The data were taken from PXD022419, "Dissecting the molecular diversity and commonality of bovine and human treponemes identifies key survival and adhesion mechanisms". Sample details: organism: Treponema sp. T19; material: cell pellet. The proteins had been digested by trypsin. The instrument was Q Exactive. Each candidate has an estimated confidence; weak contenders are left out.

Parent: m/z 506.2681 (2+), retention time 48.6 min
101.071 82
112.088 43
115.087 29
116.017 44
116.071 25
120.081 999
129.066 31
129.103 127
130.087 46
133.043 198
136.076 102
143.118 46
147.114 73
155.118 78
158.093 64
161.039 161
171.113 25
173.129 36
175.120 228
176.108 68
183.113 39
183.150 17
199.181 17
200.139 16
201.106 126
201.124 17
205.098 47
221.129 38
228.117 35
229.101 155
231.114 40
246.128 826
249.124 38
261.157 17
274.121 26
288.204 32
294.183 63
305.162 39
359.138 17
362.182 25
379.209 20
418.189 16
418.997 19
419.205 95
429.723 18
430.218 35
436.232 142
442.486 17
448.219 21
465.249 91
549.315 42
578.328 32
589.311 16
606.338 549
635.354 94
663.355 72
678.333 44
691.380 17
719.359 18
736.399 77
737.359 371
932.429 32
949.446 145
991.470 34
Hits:
1) GAFTGLGNFK - 0.99
Mods: none
Formula: C47H70N12O13
Monoisotopic mass: 1010.5185 Da
Precursor error: +3.1 ppm
Matched intensity: 28%
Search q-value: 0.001
Order not shown by the fragments: G1-A2, G7-N8
Fragment ions:
- y1, 147.114
- y2, 294.183
- y4, 465.249
- y5, 578.328
- y6, 635.354
- y7, 736.399
- b2, 129.066
- y1-H2O, 129.103
- y1-NH3, 130.087
- y4-NH3, 448.219
- a2, 101.071
- F immonium, 120.081